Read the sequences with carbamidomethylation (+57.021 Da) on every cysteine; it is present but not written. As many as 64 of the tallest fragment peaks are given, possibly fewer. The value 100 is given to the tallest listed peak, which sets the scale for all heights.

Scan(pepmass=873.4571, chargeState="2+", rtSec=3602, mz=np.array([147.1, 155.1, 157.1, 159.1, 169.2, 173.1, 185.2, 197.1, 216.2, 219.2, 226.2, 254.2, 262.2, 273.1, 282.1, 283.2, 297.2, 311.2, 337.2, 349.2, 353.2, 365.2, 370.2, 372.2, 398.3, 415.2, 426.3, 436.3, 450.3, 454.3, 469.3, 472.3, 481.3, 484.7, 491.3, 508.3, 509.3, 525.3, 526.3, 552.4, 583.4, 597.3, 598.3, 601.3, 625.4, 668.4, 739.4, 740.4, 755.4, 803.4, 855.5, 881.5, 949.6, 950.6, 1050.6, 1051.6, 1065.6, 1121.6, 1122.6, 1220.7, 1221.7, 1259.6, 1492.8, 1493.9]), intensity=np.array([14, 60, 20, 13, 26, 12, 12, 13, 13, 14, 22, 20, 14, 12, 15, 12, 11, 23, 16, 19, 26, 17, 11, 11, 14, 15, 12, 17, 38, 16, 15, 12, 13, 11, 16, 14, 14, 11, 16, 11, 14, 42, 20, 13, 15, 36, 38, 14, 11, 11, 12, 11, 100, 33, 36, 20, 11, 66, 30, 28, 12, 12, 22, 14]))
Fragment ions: 949.6 y9+; 1121.6 y11+; 155.1 b2+; 597.3 y5+; 739.4 y7+; 450.3 y4+; 668.4 y6+; 1050.6 y10+; 950.6 y9+ isotope; 1122.6 y11+ isotope; 1220.7 y12+; 311.2 b4+; 226.2 a3+; 1492.8 y15+; 1051.6 y10+ isotope; 598.3 y5+ isotope; 254.2 b3+; 349.2 y3+; 526.3 b6+; 625.4 b7+; 1493.9 y15+ isotope; 398.3 b5+; 740.4 y7+ isotope; 509.3 b6-NH3+; 508.3 b6-H2O+; 262.2 y2+; 147.1 y1+; 1221.7 y12+ isotope; 370.2 a5+
Top hit: GPVGSQVATPLAAFTSDK
Chance of being right: 99%
PTMs: none | Theoretical neutral mass: 1744.8996 Da | Species: Mus musculus | Residues whose order the peaks leave open: G1-P2, P10-L11

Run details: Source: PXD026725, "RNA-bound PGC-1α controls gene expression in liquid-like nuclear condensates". Sample source (organism): Mus musculus. The digestion used trypsin. Low-resolution MS/MS; allow 0.5 m/z on fragment masses.